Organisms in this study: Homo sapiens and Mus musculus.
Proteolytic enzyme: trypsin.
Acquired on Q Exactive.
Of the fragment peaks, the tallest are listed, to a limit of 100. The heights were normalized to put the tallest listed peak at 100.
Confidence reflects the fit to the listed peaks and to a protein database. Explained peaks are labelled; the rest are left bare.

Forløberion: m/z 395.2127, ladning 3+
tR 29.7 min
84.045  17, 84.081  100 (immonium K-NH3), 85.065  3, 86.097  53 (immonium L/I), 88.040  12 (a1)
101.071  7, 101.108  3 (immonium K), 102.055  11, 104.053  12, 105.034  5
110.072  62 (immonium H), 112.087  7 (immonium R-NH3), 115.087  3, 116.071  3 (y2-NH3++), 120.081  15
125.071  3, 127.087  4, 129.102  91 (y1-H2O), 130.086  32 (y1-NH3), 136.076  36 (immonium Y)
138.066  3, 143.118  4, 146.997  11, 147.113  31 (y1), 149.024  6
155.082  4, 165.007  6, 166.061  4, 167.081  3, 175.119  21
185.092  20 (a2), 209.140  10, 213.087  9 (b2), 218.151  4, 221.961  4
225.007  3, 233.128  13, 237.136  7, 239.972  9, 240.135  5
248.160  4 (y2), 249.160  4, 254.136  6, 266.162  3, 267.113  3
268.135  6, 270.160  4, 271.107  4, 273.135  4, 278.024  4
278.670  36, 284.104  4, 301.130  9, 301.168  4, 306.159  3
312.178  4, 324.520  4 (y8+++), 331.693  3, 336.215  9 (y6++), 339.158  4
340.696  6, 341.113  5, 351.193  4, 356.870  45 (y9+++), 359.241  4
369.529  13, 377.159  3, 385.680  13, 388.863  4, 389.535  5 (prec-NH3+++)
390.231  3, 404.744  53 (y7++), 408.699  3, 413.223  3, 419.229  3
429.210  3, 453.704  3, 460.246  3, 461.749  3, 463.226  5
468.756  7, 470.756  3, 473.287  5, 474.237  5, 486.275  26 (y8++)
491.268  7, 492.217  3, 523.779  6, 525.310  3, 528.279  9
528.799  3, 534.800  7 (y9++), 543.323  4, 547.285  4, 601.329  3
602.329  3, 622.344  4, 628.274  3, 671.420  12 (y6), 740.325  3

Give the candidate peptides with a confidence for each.
DPYHGRPLTK (confident)